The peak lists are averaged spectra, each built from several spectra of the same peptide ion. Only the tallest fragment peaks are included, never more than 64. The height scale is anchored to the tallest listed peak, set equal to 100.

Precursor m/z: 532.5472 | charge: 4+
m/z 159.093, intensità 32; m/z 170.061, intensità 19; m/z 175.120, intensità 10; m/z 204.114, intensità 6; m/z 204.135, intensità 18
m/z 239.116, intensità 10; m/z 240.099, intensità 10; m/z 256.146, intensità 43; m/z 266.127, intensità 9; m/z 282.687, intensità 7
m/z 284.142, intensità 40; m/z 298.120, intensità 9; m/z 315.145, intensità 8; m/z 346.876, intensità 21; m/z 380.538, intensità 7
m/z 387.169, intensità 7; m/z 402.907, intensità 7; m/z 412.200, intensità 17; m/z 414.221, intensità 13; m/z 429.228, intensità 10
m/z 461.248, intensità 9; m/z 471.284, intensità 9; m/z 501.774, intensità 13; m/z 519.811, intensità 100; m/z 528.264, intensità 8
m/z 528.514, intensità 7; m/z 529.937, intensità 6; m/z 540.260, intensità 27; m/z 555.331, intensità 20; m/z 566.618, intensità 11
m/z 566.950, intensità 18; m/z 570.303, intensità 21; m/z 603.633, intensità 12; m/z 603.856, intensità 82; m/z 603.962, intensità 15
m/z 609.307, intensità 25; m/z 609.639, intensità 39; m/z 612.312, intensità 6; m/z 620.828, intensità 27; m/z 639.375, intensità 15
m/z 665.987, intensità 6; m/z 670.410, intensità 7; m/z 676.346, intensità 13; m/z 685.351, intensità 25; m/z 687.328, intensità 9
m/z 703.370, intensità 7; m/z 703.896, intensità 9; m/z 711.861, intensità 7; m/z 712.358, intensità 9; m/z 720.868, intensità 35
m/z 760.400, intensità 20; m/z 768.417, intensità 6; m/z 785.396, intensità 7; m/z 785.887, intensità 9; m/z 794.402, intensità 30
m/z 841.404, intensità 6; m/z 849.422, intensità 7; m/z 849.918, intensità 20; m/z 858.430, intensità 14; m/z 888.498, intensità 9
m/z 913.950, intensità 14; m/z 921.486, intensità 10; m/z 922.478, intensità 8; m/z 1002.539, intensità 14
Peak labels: 175.120 -> y1 +R; 670.410 -> y5; 471.284 -> y8^2+ +GIT; 519.811 -> y9^2+ +P; 346.876 -> y9^3+; 555.331 -> y10^2+ +A; 603.856 -> y11^2+ +P; 402.907 -> y11^3+; 639.375 -> y12^2+ +A; 703.896 -> y13^2+ +E; 768.417 -> y14^2+ +E; 266.127 -> b2 +HQ; 921.486 -> b8; 461.248 -> b8^2+; 922.478 -> b8 13C
Plausible peptides:
1) HQKVVEEAPAPGITPELRR (prob. 0.99)
Modified residues: none
Share of listed intensity explained: 30%
Backbone bonds with an ion: 10 of 18
Species: Escherichia coli

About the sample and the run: The sample comes from Escherichia coli. The data were collected using HCD fragmentation.